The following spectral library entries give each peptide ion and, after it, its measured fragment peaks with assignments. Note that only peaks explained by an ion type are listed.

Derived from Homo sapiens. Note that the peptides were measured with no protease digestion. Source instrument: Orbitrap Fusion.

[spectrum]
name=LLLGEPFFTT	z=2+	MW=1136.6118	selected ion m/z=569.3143
1) 612.309 = 100.0 [y5]
2) 86.097 = 74.8 [imm. L/I]
3) 1018.568 = 74.7 [b9]
4) 199.182 = 63.9 [a2]
5) 917.523 = 63.0 [b8]
6) 526.328 = 62.6 [b5]
7) 120.081 = 51.2 [imm. F]
8) 227.177 = 48.6 [b2]
9) 221.115 = 44.5 [y2]
10) 120.066 = 40.3 [y1]
11) 770.452 = 34.8 [b7]
12) 893.448 = 29.9 [y8-18]
13) 203.104 = 29.9 [y2-18]
14) 392.200 = 23.5 [int PFF]
15) 300.158 = 18.2 [int LGE]
How sure: secure, 99%